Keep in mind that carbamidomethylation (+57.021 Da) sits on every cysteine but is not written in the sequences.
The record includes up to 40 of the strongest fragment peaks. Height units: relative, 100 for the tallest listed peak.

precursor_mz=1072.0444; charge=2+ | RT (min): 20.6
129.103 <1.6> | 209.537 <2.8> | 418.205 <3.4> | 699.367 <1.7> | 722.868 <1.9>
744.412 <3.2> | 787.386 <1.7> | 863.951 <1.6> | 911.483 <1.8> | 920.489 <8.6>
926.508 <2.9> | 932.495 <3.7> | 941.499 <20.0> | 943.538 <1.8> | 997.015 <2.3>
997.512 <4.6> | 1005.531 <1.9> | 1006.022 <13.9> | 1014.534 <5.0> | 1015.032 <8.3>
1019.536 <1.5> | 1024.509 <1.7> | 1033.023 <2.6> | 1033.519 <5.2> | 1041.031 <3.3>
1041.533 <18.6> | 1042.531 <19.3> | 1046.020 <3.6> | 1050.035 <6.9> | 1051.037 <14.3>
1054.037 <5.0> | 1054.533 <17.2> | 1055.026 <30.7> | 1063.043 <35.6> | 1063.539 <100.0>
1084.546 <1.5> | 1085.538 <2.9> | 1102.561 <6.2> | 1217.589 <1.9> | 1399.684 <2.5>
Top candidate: KAQLEEARDQTEAVRREN (0.90)
Molecular formula: C86H147N31O33
Intensity explained: 67%
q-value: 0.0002
Order not shown by the fragments: K1-E5, A7-R8, Q10-E12, A13-R15
Fragment assignments: y3 (418.205); y6 (744.412); y9 (1102.561); y10 (1217.589); y12++ (722.868); y13++ (787.386); b6 (699.367); b8 (926.508); b9 (1041.533); b12 (1399.684); b16++ (941.499); b17++ (1006.022); y9-H2O (1084.546); y9-NH3 (1085.538); b9-NH3 (1024.509); b16-H2O++ (932.495); b17-H2O++ (997.015); b17-NH3++ (997.512); precursor-H2O++ (1063.043); precursor-NH3++ (1063.539); b9 M+1 (1042.531)

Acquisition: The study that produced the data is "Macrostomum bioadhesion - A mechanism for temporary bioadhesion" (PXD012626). The origin of the sample is Macrostomum lignano. Sample conditions: strain: DV1; material: tail tissue; extract: deglycosylated. Proteins were digested with Lys-N. Measured on Q Exactive (HCD).